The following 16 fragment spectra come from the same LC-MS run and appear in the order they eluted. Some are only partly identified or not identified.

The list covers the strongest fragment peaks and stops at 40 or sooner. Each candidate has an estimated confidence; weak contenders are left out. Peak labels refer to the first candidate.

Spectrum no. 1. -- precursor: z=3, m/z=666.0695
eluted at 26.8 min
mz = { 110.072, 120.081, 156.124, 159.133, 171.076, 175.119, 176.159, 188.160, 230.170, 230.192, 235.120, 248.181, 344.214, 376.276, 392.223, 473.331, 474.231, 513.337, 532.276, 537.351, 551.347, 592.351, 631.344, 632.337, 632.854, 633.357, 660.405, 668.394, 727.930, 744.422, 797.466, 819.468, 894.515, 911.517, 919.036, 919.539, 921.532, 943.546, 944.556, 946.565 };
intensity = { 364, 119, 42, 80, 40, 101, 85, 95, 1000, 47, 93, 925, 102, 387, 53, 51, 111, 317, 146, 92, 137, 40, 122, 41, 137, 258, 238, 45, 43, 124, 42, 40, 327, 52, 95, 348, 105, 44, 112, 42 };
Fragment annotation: 376.276: y1 +K(tmt); 513.337: y2 +H; 660.405: y3 +F; 797.466: y4 +H; 894.515: y5 +P; 344.214: b1 +(tmt)-N; 532.276: b3 +GM; 631.344: b4 +V; 744.422: b5 +L; 551.347: b6²⁺ +K(tmt); 110.072: imm. H; 120.081: imm. F; 230.170: whole tag
Plausible peptides:
* (tmt)-NGMVLK(tmt)PHFHK(tmt) via the M+1 peak (99%)
Bonds covered: 9 of 10
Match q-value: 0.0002

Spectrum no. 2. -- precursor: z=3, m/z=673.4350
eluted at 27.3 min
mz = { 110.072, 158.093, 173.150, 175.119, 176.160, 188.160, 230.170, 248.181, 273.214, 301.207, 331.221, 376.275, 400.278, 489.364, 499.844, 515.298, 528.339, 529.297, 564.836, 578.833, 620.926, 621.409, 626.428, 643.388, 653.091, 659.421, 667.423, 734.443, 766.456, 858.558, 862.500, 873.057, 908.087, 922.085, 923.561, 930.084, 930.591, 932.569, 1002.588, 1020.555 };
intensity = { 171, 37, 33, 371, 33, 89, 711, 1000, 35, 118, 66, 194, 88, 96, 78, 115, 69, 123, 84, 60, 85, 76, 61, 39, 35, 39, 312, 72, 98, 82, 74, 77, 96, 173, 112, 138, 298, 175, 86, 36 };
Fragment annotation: 175.119: y1 +R; 766.456: y7; 301.207: b1 +(tmt)-A; 400.278: b2 +V; 528.339: b3 +Q; 499.844: b5²⁺ +LK(tmt); 626.428: b7²⁺ +PR; 922.085: b13²⁺; 158.093: y1-NH3; 1002.588: y9-NH3; 273.214: a1; 667.423: precursor-NH3³⁺; 230.170: whole tag
Plausible peptides:
* (tmt)-AVQLK(tmt)PRPPQGLVR via the M+1 peak (80%)
* something unlisted (20%)

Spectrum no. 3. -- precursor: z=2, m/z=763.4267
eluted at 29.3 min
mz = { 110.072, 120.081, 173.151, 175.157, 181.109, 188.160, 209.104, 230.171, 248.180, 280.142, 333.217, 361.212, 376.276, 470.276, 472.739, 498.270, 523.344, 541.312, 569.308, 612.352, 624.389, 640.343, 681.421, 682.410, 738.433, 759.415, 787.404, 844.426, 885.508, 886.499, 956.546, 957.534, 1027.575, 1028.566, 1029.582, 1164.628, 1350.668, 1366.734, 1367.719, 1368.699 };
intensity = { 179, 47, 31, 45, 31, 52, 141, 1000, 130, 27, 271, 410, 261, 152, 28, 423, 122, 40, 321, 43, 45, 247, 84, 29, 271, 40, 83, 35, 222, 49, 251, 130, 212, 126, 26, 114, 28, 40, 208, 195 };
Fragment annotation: 376.276: y1 +K(tmt); 523.344: y2 +F; 624.389: y3 +T; 681.421: y4 +G; 738.433: y5 +G; 885.508: y6 +F; 956.546: y7 +A; 1027.575: y8 +A; 1164.628: y9 +H; 361.212: b1 +(tmt)-M; 498.270: b2 +H; 569.308: b3 +A; 640.343: b4 +A; 787.404: b5 +F; 844.426: b6 +G; 333.217: a1; 470.276: a2; 541.312: a3; 612.352: a4; 759.415: a5; 181.109: int. HA-CO; 209.104: int. HA; 280.142: int. HAA; 110.072: imm. H; 120.081: imm. F; 230.171: whole tag
Plausible peptides:
* (tmt)-MHAAFGGTFK(tmt) via the M+1 peak (99%)
Bonds covered: 9 of 9
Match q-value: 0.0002

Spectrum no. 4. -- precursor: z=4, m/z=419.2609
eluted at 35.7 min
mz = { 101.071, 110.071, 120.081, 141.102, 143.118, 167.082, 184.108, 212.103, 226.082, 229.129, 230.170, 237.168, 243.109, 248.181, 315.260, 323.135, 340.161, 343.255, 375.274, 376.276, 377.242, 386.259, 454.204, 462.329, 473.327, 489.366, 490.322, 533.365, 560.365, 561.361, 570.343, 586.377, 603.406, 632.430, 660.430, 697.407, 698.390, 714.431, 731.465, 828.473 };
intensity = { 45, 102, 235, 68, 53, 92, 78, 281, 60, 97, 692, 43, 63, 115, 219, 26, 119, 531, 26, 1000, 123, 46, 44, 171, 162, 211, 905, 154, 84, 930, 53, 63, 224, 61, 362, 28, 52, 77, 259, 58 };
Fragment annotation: 376.276: y1 +K(tmt); 489.366: y2 +L; 603.406: y3 +N; 343.255: b1 +(tmt)-L; 490.322: b2 +F; 561.361: b3 +A; 660.430: b4 +V; 731.465: b5 +A; 586.377: y3-NH3; 714.431: y4-NH3; 828.473: y5-NH3; 315.260: a1; 462.329: a2; 533.365: a3; 632.430: a4; 184.108: int. PN-CO; 212.103: int. PN; 243.109: int. NQ; 340.161: int. PNQ; 454.204: int. PNQN; 101.071: imm. Q; 120.081: imm. F; 230.170: whole tag
Plausible peptides:
* (tmt)-LFAVAPNQNLK(tmt) via the M+1 peak (99%)
Bonds covered: 8 of 10
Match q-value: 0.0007

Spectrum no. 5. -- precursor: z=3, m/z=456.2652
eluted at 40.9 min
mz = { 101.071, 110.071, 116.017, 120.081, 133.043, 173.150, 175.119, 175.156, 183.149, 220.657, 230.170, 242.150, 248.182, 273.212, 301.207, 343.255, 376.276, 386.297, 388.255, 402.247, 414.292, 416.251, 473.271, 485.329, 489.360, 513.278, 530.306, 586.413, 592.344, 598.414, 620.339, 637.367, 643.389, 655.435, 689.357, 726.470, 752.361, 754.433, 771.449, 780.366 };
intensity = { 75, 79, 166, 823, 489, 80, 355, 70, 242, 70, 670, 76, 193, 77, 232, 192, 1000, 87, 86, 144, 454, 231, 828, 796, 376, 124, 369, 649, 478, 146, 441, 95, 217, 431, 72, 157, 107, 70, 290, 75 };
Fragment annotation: 376.276: y1 +K(tmt); 489.360: y2 +I; 586.413: y3 +P; 416.251: b1 +(tmt)-W; 473.271: b2 +G; 620.339: b3 +F; 780.366: b4 +C(cam); 388.255: a1; 592.344: a3; 120.081: imm. F; 133.043: imm. C(cam); 230.170: whole tag
Plausible peptides:
* (tmt)-WGFC(cam)PIK(tmt) via the M+1 peak (99%)
Bonds covered: 6 of 6
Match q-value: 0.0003

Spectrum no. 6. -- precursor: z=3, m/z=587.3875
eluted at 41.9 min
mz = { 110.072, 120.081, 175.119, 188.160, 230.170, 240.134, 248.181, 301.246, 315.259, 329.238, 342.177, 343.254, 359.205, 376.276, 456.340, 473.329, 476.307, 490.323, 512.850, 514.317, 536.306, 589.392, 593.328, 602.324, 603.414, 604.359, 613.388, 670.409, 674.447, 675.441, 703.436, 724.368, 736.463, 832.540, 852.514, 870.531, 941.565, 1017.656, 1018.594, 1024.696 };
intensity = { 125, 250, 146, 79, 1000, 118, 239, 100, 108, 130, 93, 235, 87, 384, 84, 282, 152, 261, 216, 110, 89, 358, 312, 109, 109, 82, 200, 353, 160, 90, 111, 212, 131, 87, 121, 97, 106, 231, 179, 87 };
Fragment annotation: 376.276: y1 +K(tmt); 473.329: y2 +P; 1024.696: y5 +PPK(tmt); 512.850: y5²⁺; 329.238: b1 +(tmt)-V; 476.307: b2 +F; 589.392: b3 +L; 736.463: b4 +F; 301.246: a1; 120.081: imm. F; 230.170: whole tag
Plausible peptides:
* (tmt)-VFLFPPK(tmt)PK(tmt) (70%)
* (tmt)-VFIFPPK(tmt)PK(tmt) (25%)

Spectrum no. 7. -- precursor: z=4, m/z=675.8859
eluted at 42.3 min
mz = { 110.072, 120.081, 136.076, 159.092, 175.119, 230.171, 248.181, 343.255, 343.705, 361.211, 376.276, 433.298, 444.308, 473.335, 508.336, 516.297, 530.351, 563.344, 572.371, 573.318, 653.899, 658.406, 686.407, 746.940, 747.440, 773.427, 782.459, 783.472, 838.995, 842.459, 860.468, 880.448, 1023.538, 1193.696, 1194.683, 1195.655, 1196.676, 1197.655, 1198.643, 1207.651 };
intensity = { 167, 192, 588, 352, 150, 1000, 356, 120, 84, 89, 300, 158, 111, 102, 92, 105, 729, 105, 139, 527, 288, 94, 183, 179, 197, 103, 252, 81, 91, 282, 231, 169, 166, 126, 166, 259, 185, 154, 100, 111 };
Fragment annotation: 376.276: y1 +K(tmt); 433.298: y2 +G; 530.351: y3 +P; 444.308: y4²⁺ +K(tmt); 508.336: y5²⁺ +Q; 572.371: y6²⁺ +Q; 653.899: y7²⁺ +Y; 746.940: y8²⁺ +W; 782.459: y9²⁺ +A; 838.995: y10²⁺ +L; 516.297: b3 +(tmt)-ASQ; 573.318: b4 +G; 686.407: b5 +I; 773.427: b6 +S; 860.468: b7 +S; 1023.538: b8 +Y; 1207.651: b10 +LA; 842.459: b7-H2O; 658.406: a5; 136.076: imm. Y; 159.092: imm. W; 230.171: whole tag; 747.440: y8²⁺ 13C
Plausible peptides:
* (tmt)-ASQGISSYLAWYQQK(tmt)PGK(tmt) via the M+1 peak (99%)
Bonds covered: 15 of 17
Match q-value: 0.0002

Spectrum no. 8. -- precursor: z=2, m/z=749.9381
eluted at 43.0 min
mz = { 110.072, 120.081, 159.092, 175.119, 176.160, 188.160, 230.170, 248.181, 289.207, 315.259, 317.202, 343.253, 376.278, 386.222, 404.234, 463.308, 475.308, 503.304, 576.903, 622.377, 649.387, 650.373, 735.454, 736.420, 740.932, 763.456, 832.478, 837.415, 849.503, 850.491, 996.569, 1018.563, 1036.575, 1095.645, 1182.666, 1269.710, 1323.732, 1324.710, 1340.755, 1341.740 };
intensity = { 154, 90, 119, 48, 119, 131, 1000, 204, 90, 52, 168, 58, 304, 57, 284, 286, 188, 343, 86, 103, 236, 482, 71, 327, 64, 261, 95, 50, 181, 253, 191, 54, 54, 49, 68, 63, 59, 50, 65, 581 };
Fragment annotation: 376.278: y1 +K(tmt); 463.308: y2 +S; 649.387: y3 +W; 736.420: y4 +S; 849.503: y5 +L; 996.569: y6 +F; 1095.645: y7 +V; 1182.666: y8 +S; 317.202: b1 +(tmt)-S; 404.234: b2 +S; 503.304: b3 +V; 650.373: b4 +F; 763.456: b5 +L; 850.491: b6 +S; 1036.575: b7 +W; 386.222: b2-H2O; 832.478: b6-H2O; 1018.563: b7-H2O; 289.207: a1; 475.308: a3; 622.377: a4; 740.932: precursor-H2O²⁺; 120.081: imm. F; 159.092: imm. W; 230.170: whole tag
Plausible peptides:
* (tmt)-SSVFLSWSK(tmt) (99%)
Bonds covered: 8 of 8
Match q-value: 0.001

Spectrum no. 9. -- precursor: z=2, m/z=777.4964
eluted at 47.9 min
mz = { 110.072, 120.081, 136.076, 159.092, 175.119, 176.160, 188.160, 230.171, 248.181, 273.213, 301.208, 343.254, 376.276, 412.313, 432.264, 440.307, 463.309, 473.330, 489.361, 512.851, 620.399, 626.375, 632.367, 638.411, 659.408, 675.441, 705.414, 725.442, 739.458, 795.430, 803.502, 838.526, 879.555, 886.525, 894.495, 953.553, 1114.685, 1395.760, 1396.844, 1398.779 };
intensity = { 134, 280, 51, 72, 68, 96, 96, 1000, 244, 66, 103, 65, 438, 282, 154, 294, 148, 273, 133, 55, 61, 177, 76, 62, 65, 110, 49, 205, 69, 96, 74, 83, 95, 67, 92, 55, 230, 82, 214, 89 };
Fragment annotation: 376.276: y1 +K(tmt); 489.361: y2 +I; 675.441: y3 +W; 803.502: y4 +Q; 1114.685: y7 +PTI; 440.307: b2 +(tmt)-PI; 638.411: b4 +PT; 879.555: b6 +IQ; 620.399: b4-H2O; 412.313: a2; 159.092: imm. W; 230.171: whole tag
Plausible peptides:
* (tmt)-PIPTIQWIK(tmt) (99%)
Bonds covered: 6 of 8
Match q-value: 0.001

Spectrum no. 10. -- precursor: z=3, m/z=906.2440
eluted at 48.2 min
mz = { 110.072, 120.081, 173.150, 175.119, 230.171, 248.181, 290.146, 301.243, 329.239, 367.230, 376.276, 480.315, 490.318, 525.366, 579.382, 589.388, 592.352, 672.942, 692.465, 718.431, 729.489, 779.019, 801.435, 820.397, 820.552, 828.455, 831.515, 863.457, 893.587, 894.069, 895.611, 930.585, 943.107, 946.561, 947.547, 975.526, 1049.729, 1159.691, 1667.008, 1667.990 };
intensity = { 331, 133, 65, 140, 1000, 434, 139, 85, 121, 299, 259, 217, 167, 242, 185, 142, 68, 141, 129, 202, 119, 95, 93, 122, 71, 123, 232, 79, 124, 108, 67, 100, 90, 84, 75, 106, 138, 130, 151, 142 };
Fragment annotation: 376.276: y1 +K(tmt); 490.318: y2 +N; 589.388: y3 +V; 718.431: y4 +E; 831.515: y5 +I; 930.585: y6 +V; 1159.691: y8 +TQ; 1667.008: y13; 367.230: b1 +(tmt)-H; 480.315: b2 +I; 579.382: b3 +V; 692.465: b4 +L; 1049.729: b5 +K(tmt); 525.366: b5²⁺; 672.942: b8²⁺ +PPT; 729.489: b9²⁺ +I; 779.019: b10²⁺ +V; 943.107: b13²⁺ +TQV; 110.072: imm. H; 230.171: whole tag
Plausible peptides:
* (tmt)-HIVLK(tmt)PPTIVTQVIEVNK(tmt) via the M+1 peak (99%)
Bonds covered: 14 of 17
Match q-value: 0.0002

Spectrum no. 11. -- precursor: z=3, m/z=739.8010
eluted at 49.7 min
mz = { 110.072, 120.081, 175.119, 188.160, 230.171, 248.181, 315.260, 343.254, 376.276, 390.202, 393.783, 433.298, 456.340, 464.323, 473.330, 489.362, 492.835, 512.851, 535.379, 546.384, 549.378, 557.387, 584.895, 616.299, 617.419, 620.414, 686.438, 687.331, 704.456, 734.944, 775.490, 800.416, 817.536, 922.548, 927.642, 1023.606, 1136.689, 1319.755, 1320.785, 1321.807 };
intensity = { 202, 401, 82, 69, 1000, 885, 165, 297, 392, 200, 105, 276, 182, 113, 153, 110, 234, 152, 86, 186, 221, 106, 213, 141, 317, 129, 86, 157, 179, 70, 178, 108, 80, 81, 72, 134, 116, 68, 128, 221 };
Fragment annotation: 376.276: y1 +K(tmt); 433.298: y2 +G; 546.384: y3 +L; 617.419: y4 +A; 817.536: y6 +SI; 927.642: b5; 464.323: b5²⁺; 492.835: b6²⁺ +G; 549.378: b7²⁺ +L; 584.895: b8²⁺ +A; 620.414: b9²⁺ +A; 734.944: b11-H2O²⁺; 230.171: whole tag
Plausible peptides:
* (tmt)-K(tmt)GGLIGLAAC(cam)SIALGK(tmt) via the M+1 peak (98%)
Bonds covered: 10 of 15
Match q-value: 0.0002

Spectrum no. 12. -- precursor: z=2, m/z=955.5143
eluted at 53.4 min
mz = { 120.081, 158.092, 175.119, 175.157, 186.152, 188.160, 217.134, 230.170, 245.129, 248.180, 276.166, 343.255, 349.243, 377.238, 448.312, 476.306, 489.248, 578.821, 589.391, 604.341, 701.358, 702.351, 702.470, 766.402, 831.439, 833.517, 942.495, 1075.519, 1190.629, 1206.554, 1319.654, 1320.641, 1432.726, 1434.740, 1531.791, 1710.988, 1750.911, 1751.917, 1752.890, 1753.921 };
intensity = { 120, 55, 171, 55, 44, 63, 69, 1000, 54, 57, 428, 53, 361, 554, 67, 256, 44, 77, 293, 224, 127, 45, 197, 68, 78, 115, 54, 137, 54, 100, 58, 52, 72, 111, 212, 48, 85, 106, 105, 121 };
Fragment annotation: 175.119: y1 +R; 276.166: y2 +T; 604.341: y5 +NTL; 1075.519: y9; 1206.554: y10 +M; 1319.654: y11 +I; 1432.726: y12 +L; 1531.791: y13 +V; 766.402: y13²⁺; 377.238: b1 +(tmt)-F; 476.306: b2 +V; 589.391: b3 +L; 702.470: b4 +I; 833.517: b5 +M; 158.092: y1-NH3; 701.358: y6-H2O; 349.243: a1; 448.312: a2; 120.081: imm. F; 230.170: whole tag
Plausible peptides:
* (tmt)-FVLIMPC(cam)VDNTLTR via the M+2 peak (90%)
Bonds covered: 8 of 13
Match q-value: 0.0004

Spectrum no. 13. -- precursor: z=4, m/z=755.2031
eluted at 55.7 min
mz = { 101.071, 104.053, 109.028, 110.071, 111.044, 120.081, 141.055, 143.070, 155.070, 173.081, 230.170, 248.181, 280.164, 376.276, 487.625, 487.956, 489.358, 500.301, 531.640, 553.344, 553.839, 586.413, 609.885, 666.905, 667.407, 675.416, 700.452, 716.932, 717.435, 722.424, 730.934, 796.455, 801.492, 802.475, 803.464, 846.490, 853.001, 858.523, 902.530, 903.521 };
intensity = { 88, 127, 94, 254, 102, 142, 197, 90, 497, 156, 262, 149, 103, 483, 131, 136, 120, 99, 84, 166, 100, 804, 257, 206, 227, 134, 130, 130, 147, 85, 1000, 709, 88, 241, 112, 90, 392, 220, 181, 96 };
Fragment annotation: 376.276: y1 +K(tmt); 489.358: y2 +L; 586.413: y3 +P; 700.452: y4 +N; 858.523: y6 +GT; 553.344: b6²⁺; 609.885: b7²⁺ +L; 666.905: b8²⁺ +N; 730.934: b9²⁺ +Q; 796.455: b10²⁺ +M; 853.001: b11²⁺ +I; 902.530: b12²⁺ +V; 722.424: b9-NH3²⁺; 101.071: imm. Q; 104.053: imm. M; 120.081: imm. F; 230.170: whole tag; 667.407: b8²⁺ 13C
Plausible peptides:
* (tmt)-K(tmt)VTFNGLNQMIVIELGTNPLK(tmt) via the M+1 peak (99%)
Bonds covered: 12 of 20
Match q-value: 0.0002

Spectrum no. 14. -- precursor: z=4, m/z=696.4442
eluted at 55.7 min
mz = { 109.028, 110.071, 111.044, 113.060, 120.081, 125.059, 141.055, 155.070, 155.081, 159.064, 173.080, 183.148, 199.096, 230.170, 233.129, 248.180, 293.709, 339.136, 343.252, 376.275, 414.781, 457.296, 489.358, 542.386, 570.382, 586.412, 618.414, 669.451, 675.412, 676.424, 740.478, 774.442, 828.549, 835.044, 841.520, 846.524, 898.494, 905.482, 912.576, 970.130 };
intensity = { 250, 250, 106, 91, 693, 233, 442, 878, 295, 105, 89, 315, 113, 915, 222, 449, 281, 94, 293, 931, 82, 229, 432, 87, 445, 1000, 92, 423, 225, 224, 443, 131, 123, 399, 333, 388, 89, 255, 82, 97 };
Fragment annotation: 376.275: y1 +K(tmt); 489.358: y2 +I; 586.412: y3 +P; 293.709: y3²⁺; 846.524: y5 +PY; 343.252: b1 +(tmt)-L; 457.296: b2 +N; 570.382: b3 +L; 669.451: b4 +V; 740.478: b5 +A; 841.520: b6 +T; 835.044: b11²⁺; 542.386: a3; 155.081: int. PG; 618.414: int. FLK(tmt); 828.549: int. PLFLK(tmt); 120.081: imm. F; 230.170: whole tag
Plausible peptides:
* (tmt)-LNLVATPLFLK(tmt)PGIPYPIK(tmt) via the M+1 peak (99%)
Bonds covered: 11 of 18
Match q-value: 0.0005

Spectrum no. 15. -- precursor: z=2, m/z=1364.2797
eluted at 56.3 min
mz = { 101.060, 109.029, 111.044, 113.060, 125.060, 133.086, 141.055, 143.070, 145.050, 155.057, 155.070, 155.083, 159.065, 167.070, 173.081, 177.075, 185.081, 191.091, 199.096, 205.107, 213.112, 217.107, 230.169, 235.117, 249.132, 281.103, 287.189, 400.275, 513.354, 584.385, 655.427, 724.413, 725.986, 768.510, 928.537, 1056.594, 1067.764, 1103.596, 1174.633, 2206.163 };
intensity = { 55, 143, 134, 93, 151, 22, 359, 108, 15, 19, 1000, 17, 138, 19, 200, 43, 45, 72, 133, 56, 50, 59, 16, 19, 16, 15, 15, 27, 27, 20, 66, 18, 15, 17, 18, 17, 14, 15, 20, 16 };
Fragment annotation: 724.413: y5; 1103.596: y8 +HEI; 1174.633: y9 +A; 287.189: b1 +(tmt)-G; 400.275: b2 +L; 513.354: b3 +I; 584.385: b4 +A; 655.427: b5 +A; 768.510: b6 +I; 928.537: b7 +C(cam); 1056.594: b9 +AG; 230.169: whole tag
Plausible peptides:
* (tmt)-GLIAAIC(cam)AGPTALLAHEIGFGSK(tmt) via the M+2 peak (90%)
Bonds covered: 11 of 22
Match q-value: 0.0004

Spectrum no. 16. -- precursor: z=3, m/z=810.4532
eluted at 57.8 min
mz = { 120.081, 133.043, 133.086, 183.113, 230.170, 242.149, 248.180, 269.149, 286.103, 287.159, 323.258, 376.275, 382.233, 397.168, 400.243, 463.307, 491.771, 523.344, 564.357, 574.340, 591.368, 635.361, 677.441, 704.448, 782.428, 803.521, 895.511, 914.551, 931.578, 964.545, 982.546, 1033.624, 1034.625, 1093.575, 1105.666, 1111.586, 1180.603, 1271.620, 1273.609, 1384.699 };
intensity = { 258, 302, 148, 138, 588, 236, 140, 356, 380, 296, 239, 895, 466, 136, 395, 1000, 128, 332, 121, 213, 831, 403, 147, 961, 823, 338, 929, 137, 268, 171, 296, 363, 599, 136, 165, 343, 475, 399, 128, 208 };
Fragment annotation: 376.275: y1 +K(tmt); 463.307: y2 +S; 591.368: y3 +Q; 704.448: y4 +L; 803.521: y5 +V; 931.578: y6 +Q; 635.361: b3 +(tmt)-YLE; 782.428: b4 +F; 895.511: b5 +I; 982.546: b6 +S; 1111.586: b7 +E; 1271.620: b8 +C(cam); 1384.699: b9 +I; 574.340: y3-NH3; 914.551: y6-NH3; 1093.575: b7-H2O; 242.149: int. IQ; 120.081: imm. F; 133.043: imm. C(cam); 230.170: whole tag
Plausible peptides:
* (tmt)-YLEFISEC(cam)IIQVLQSK(tmt) via the M+1 peak (90%)
Bonds covered: 13 of 15
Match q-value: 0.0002

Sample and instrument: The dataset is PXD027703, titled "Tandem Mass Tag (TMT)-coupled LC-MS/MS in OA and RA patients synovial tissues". organism=Homo sapiens. Quantitative proteomics comparing synovial tissue from rheumatoid arthritis and osteoarthritis patients undergoing joint replacement. Patient samples were pooled into three groups per disease, TMT-labelled, combined into one multiplex and fractionated by high pH reversed phase; each run is one fraction of the mixed sample. Recorded for this sample: run type: fraction series; material: synovial tissue; mixed groups: rheumatoid arthritis pools and osteoarthritis pools; extract: high pH reversed-phase peptide fraction. The protease used was trypsin. MS2 spectra: HCD, acquired on Q Exactive.